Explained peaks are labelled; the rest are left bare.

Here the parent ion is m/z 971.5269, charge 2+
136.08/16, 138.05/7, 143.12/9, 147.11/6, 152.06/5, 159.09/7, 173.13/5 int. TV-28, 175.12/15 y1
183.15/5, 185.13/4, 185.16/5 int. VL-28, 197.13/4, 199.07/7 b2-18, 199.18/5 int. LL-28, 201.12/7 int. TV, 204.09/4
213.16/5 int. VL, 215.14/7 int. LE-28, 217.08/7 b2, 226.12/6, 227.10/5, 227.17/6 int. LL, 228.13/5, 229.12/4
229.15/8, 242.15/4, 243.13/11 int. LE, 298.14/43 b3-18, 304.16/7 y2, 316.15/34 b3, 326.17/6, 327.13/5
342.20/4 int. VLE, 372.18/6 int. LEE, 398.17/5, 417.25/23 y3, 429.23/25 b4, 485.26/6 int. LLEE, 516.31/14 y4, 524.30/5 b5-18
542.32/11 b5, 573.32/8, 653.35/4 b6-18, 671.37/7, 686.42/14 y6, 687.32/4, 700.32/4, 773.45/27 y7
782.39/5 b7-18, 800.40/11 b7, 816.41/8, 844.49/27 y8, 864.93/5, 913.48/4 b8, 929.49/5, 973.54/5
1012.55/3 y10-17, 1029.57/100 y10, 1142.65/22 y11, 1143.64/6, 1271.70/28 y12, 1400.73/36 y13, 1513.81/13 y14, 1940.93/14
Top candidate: DTVLLEELGQASGLVLER, probability 0.99
PTMs: none
Molecular formula: C84H144N22O30
Theoretical neutral mass: 1941.0419 Da
Mass error: -1.4 ppm
Intensity explained: 75%
Cleavages seen: 14 of 17
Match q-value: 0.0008
Protein match: Methyltransferase-like 26 (Mettl26, Q9DCS2)
Residues: 171-188
Residues whose order the peaks leave open: D1-T2, G9-Q10, G13-L14

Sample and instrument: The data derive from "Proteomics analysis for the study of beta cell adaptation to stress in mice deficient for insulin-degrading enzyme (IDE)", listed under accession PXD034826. Species: Mus musculus. Sample details: strain: NOD; material: pancreatic islets. Peptides were generated by digestion with trypsin. Measurements were performed with timsTOF as the instrument. Peaks come from MaxQuant's processed lists, in which most multiply charged fragments are given as 1+.